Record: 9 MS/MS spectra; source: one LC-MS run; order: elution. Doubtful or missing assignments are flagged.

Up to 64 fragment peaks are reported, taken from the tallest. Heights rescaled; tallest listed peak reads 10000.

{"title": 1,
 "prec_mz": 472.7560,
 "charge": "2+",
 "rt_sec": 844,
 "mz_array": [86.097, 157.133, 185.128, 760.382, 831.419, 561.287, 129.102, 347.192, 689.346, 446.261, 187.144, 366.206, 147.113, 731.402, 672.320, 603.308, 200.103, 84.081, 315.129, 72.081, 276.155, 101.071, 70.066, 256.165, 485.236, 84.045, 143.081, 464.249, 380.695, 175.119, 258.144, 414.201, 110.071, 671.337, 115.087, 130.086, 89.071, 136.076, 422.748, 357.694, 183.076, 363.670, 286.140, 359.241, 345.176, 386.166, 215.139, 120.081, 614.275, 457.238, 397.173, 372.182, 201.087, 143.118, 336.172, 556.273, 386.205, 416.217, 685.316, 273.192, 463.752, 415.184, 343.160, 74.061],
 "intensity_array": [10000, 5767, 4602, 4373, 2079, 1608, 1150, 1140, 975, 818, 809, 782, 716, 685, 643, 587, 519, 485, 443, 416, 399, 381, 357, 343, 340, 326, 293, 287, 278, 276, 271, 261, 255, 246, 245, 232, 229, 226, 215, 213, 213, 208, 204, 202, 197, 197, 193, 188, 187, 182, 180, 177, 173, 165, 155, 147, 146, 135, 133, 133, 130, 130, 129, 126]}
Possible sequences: no peptide assigned

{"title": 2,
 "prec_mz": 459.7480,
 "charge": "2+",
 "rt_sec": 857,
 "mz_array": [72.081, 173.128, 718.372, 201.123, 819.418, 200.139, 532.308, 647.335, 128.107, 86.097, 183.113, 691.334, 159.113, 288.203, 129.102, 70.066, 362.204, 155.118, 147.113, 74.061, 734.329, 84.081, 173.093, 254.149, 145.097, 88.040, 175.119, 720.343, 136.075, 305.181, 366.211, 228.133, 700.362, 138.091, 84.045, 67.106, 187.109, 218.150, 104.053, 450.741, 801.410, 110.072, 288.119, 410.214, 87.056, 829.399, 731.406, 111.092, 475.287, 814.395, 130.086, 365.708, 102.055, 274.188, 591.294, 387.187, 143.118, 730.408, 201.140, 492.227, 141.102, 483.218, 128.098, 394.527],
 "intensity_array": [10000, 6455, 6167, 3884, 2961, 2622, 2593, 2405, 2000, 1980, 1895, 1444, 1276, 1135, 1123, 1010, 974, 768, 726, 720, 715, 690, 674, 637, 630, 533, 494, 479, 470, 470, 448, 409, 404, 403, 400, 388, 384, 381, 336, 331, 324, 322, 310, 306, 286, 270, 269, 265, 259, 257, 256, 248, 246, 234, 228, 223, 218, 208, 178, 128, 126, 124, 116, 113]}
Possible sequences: none found

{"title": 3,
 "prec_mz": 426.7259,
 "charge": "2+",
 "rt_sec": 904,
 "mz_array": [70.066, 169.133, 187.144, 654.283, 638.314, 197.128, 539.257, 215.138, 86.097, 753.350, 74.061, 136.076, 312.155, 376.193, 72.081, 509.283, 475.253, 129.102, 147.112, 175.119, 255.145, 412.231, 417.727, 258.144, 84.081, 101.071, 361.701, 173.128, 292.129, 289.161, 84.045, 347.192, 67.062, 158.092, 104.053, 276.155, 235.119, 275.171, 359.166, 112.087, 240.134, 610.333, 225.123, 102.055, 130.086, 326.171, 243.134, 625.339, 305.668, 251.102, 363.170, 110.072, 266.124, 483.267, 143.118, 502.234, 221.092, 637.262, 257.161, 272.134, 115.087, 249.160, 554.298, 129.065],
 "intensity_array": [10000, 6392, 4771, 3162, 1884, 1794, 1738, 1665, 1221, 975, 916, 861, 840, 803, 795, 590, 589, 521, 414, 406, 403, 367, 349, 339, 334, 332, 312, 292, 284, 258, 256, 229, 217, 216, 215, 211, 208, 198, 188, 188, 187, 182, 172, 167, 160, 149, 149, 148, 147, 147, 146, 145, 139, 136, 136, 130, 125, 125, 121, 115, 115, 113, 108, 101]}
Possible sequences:
1. TLYGAAEK	85%
Assigned peaks: 74.061 -> a_1, 84.045 -> imm. E-H2O, 84.081 -> imm. K-NH3, 86.097 -> imm. L/I, 102.055 -> imm. E, 129.102 -> y_1-H2O, 130.086 -> y_1-NH3, 136.076 -> imm. Y, 147.112 -> y_1, 187.144 -> a_2, 197.128 -> b_2-H2O, 215.138 -> b_2, 258.144 -> y_2-H2O, 276.155 -> y_2, 292.129 -> YGA internal, 347.192 -> y_3, 475.253 -> y_5, 638.314 -> y_6

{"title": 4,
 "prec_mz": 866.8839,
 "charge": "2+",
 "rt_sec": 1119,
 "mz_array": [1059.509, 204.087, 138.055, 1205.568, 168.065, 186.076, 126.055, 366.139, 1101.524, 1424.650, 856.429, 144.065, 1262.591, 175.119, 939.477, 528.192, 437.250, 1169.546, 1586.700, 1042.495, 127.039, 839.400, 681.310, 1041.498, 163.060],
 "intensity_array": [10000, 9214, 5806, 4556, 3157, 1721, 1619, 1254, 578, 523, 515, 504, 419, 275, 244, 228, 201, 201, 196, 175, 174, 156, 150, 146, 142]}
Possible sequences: no confident match

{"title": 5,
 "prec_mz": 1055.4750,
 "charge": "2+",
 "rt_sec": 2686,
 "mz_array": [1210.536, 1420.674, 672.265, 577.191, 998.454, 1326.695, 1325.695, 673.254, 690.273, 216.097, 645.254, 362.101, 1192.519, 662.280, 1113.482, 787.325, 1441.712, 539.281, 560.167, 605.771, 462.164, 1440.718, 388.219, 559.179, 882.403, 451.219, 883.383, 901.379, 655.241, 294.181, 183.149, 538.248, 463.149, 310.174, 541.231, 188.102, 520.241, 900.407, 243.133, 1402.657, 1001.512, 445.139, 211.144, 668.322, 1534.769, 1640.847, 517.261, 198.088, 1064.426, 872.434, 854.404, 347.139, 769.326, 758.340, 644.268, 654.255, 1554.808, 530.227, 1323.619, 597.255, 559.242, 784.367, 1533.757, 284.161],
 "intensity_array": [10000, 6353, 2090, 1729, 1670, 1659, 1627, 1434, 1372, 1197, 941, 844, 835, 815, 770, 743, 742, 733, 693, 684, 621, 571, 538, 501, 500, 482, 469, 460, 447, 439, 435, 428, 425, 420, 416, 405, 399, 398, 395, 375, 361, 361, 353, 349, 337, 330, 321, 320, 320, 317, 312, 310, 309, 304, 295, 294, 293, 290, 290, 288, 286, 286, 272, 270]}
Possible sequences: none found

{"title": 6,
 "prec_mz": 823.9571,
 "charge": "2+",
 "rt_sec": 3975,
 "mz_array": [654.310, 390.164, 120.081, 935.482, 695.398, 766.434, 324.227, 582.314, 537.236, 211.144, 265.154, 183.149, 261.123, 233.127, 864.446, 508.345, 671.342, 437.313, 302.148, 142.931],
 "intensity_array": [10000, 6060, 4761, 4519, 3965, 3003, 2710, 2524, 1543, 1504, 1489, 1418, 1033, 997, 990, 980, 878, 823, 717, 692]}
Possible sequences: not identified

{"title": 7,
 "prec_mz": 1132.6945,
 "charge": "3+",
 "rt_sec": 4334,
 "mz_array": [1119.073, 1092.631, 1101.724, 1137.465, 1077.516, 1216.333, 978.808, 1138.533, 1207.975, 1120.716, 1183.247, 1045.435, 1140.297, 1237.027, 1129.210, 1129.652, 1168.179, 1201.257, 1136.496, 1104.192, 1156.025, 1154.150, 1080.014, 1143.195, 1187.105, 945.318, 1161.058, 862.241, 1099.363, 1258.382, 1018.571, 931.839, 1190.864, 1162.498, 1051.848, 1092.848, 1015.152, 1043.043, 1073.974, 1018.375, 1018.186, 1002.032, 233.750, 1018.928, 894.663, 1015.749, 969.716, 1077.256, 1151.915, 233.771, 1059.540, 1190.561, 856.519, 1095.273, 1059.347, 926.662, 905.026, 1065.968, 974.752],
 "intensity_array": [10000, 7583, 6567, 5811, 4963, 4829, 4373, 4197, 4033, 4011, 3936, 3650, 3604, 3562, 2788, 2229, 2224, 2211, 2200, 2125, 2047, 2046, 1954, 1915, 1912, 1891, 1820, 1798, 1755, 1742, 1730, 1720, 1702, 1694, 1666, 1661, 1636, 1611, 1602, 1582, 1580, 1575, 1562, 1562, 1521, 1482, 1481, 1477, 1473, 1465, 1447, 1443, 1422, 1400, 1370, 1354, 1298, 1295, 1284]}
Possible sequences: unassigned

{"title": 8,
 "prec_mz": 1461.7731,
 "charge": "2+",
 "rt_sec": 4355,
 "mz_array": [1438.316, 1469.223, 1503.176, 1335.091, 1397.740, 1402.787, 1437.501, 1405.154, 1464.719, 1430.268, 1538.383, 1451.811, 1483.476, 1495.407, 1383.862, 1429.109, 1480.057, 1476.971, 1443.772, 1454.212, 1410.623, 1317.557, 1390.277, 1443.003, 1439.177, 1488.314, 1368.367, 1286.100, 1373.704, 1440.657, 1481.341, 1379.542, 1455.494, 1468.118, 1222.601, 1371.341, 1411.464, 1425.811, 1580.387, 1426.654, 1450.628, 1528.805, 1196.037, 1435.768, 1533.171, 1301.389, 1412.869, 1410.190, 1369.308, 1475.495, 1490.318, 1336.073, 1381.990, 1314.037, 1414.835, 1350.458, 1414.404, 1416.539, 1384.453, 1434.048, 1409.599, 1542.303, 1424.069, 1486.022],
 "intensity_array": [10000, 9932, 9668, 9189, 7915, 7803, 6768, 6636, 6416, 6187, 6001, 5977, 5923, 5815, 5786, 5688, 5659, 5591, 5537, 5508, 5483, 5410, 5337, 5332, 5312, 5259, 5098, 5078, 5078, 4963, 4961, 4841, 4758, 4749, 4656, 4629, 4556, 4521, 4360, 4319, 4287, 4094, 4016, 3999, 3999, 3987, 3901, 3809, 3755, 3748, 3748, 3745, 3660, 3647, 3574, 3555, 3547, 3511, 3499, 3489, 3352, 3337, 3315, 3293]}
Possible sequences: unidentified

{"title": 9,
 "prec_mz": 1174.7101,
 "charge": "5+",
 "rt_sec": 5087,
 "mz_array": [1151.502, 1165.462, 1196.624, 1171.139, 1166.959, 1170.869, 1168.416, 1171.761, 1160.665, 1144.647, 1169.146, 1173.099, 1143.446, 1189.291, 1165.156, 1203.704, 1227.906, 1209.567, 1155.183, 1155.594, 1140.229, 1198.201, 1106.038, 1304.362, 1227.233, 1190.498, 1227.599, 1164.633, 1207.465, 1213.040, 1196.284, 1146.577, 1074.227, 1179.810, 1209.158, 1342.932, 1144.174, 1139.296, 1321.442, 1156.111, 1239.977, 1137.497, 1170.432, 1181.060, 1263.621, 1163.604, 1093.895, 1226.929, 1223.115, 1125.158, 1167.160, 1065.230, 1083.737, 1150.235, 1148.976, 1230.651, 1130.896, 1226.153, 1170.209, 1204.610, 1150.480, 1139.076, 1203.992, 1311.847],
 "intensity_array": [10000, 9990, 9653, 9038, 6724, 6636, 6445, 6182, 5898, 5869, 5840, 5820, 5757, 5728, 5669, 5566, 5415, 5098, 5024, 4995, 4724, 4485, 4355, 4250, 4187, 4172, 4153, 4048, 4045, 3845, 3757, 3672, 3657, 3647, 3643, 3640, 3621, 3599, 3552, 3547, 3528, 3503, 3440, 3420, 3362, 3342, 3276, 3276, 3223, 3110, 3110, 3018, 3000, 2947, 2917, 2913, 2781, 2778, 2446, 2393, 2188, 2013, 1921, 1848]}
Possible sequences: unidentified

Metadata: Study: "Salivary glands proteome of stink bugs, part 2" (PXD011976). The biological source of the sample is Nezara viridula. Sample conditions: material: salivary glands; sex and stage: mature female; extract: soluble protein extract, trypsin digest. Enzymatic digestion was performed using trypsin. Measurements were performed with Q Exactive Plus as the instrument.